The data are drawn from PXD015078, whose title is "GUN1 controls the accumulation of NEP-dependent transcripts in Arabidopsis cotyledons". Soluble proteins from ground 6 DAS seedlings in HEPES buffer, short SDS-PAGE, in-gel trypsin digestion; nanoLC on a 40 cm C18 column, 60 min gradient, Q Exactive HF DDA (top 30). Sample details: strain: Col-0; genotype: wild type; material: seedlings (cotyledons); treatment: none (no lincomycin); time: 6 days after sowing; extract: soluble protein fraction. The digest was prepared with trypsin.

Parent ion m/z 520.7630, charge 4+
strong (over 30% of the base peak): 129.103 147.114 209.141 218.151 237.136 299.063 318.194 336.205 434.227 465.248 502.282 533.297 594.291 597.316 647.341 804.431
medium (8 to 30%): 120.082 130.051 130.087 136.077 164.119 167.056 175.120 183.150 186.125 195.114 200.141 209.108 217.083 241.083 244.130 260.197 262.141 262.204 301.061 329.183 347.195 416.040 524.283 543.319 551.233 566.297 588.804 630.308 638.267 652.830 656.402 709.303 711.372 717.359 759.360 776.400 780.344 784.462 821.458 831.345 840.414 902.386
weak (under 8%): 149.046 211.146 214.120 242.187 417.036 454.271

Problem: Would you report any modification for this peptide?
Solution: No, none.

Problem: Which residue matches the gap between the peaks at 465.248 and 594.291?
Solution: Difference 129.043, in line with glutamate (E) (residue mass 129.043).

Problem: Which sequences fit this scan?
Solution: HVVEEPLKDEQENVSEAK
Posterior probability: 99%
Other candidates: none close

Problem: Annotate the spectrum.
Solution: 129.103 [y1-H2O] | 130.087 [y1-NH3] | 147.114 [y1] | 183.150 [internal-PL-CO] | 186.125 [internal-NV-CO] | 200.141 [y2-H2O] | 209.141 [a2] | 211.146 [internal-PL] | 214.120 [internal-NV] | 217.083 [internal-SE] | 218.151 [y2] | 237.136 [b2] | 242.187 [internal-LK] | 244.130 [internal-KD] | 318.194 [b3-H2O] | 329.183 [y3-H2O] | 336.205 [b3] | 347.195 [y3] | 434.227 [y4] | 454.271 [internal-PLKD] | 465.248 [b4] | 524.283 [b9²⁺] | 533.297 [y5] | 566.297 [a5] | 588.804 [b10²⁺] | 594.291 [b5] | 630.308 [y6-NH3] | 647.341 [y6] | 652.830 [b11²⁺] | 711.372 [internal-PLKDEQ] | 717.359 [b12²⁺] | 759.360 [y7-NH3] | 804.431 [b7]

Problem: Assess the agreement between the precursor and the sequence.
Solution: The error is +5.2 ppm, given a calculated m/z of 520.7603.

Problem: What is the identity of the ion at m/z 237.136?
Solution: The peak at m/z 237.136 comes from b2, that is, the first 2 residues (HV), charge 1+.

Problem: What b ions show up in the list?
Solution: b2, b3, b4, b5, b7, b9, b10, b11 and b12.

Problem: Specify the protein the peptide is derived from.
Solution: Neurofilament protein-like protein (At3g05900, F4J9K9), residues 528 to 545 (not unique: other genes encoding it, 2).